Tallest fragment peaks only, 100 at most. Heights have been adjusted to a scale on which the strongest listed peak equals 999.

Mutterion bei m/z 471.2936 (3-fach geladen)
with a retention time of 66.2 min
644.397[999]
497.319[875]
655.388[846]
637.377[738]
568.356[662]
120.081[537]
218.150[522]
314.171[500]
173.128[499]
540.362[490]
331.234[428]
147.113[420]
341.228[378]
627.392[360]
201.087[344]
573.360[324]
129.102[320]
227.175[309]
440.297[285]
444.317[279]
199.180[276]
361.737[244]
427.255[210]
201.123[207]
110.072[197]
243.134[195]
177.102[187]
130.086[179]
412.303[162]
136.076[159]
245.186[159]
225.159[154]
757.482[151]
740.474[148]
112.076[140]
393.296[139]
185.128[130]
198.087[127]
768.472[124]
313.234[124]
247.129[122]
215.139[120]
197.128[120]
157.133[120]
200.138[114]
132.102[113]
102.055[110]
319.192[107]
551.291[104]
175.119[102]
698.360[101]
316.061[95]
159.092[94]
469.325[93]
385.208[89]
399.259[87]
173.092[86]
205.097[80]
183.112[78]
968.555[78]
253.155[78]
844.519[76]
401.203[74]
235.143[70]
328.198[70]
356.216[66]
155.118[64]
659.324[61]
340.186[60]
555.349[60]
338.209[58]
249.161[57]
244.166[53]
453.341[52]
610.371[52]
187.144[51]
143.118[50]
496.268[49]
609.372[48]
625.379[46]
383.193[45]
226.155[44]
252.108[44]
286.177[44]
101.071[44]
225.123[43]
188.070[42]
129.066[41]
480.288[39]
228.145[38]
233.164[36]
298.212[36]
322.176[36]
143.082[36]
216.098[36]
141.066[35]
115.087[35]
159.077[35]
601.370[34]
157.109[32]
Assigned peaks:
* 147.113 = y1
* 218.150 = y2
* 331.234 = y3
* 444.317 = y4
* 573.360 = y5
* 644.397 = y6
* 757.482 = y7
* 844.519 = y8
* 228.145 = b2
* 341.228 = b3
* 440.297 = b4
* 497.319 = b5
* 249.161 = b5(2+)
* 568.356 = b6
* 655.388 = b7
* 328.198 = b7(2+)
* 768.472 = b8
* 968.555 = b10
* 129.102 = y1-18
* 130.086 = y1-17
* 200.138 = y2-18
* 201.123 = y2-17
* 555.349 = y5-18
* 480.288 = b5-17
* 637.377 = b7-18
* 319.192 = b7-18(2+)
* 313.234 = a3
* 412.303 = a4
* 469.325 = a5
* 540.362 = a6
* 627.392 = a7
* 740.474 = a8
* 101.071 = int. GA-28
* 129.066 = int. GA
* 141.066 = int. AS-18
* 157.133 = int. AI-28
* 159.077 = int. AS
* 173.092 = int. AE-28
* 185.128 = int. AI
* 198.087 = int. GAS-18
* 199.180 = int. IL-28
* 201.087 = int. AE
* 215.139 = int. EI-28
* 216.098 = int. GAS
* 225.123 = int. EI-18
* 227.175 = int. IL
* 243.134 = int. EI
* 298.212 = int. ILA
* 314.171 = int. LAE
* 338.209 = int. EIL-18
* 356.216 = int. EIL
* 401.203 = int. SLAE
* 427.255 = int. LAEI
* 102.055 = immonium E
Match: RAIVGASLAEILAK, probability 99%
Mods: none
Calculated mass: 1410.8558 Da
Intensity explained: 73%
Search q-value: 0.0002
Source protein: Large ribosomal subunit protein eL24 (RpL24, Q9VJY6)
Location: 80-93
Precursor neutral mass: 1410.859 Da
Stretches of unproven order: R1-A2

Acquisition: Sample source (organism): Drosophila melanogaster. Enzyme: trypsin. Acquired on Q Exactive with HCD.